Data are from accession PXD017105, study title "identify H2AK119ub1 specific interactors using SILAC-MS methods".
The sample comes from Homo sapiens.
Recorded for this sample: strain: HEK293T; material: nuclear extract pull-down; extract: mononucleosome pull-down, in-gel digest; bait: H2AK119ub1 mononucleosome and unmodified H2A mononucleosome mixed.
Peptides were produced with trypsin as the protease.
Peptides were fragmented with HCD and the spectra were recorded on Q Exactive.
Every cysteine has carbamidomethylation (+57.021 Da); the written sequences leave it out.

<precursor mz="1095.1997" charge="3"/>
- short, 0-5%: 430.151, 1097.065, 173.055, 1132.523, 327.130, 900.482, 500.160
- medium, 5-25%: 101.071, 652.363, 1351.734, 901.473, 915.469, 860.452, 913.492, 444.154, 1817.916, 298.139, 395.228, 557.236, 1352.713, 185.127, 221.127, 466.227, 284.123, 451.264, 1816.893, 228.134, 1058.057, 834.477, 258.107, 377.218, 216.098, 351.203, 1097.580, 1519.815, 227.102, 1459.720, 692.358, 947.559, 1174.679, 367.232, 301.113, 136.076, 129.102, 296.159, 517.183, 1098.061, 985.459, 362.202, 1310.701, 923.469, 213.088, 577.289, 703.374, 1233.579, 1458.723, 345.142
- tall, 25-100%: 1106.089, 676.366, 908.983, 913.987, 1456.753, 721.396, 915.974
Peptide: GDQESPDACLPPTVPEAPAPPQKPLNSQSQK
ID confidence: 90%
Runners-up: n/a
Modified residues: only the fixed ones; Elemental formula: C140H223N39O50S; Precursor error: -1.6 ppm; Bond coverage: 12 of 30; Taxon: Homo sapiens; Measured neutral mass: 3282.577 Da; Residues the ladder does not order: G1-D2, P6-L10, P11-V14, E16-A17, P18-A19, P20-K23, P24-N26, S27-Q28, S29-K31
Peak annotations: 362.202 -> y3, 577.289 -> y5, 901.473 -> y8, 1351.734 -> y12, 676.366 -> y12++, 1519.815 -> y14, 860.452 -> y16++, 908.983 -> y17++, 1106.089 -> y21++, 173.055 -> b2, 301.113 -> b3, 430.151 -> b4, 517.183 -> b5, 129.102 -> y1-H2O, 703.374 -> y13-NH3++, 1097.580 -> y21-NH3++, 500.160 -> b5-NH3, 284.123 -> int(PDA), 296.159 -> int(PPT), 298.139 -> int(PEA), 327.130 -> int(QES-H2O), 345.142 -> int(QES), 395.228 -> int(PPTV), 444.154 -> int(PDAC), 451.264 -> int(PPQK), 466.227 -> int(PEAPA), 557.236 -> int(PDACL), 101.071 -> immonium Q